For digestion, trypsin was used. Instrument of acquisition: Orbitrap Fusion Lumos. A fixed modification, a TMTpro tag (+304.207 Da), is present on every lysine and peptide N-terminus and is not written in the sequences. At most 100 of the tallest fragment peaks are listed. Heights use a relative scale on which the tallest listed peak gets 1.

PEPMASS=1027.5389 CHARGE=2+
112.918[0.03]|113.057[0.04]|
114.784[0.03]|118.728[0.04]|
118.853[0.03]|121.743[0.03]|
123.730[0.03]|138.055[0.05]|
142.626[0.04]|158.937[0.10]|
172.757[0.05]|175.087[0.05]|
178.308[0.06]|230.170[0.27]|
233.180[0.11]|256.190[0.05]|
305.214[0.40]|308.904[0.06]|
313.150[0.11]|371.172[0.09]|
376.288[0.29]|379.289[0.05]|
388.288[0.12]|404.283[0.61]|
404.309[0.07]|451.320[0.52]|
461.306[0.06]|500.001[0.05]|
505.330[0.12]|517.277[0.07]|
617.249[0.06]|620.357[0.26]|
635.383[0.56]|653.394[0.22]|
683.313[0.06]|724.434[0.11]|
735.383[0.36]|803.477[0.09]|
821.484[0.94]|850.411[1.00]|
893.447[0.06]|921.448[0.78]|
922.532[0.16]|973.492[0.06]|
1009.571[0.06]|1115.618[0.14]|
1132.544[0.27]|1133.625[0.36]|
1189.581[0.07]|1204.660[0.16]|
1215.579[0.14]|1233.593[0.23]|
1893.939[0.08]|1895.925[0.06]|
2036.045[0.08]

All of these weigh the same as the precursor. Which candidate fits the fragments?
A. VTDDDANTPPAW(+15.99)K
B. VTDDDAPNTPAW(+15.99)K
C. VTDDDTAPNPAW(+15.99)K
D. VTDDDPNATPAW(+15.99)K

Choice B, VTDDDAPNTPAW(+15.99)K. How many b and y ions does each candidate match? 13 for A, 15 for B, 11 for C and 13 for D.

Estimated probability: 90%
Assigned peaks:
  305.214 tag ion
  313.150 internal PNT
  371.172 internal PAW(+15.99)
  376.288 a1
  404.283 b1
  451.320 y1
  505.330 b2
  620.357 b3
  635.383 y2-H2O
  653.394 y2
  683.313 internal PNTPAW(+15.99)
  724.434 y3
  735.383 b4
  803.477 y4-H2O
  821.484 y4
  850.411 b5
  921.448 b6
  922.532 y5
  1115.618 y7-H2O
  1132.544 b8
  1133.625 y7
  1204.660 y8
  1215.579 b9-H2O
  1233.593 b9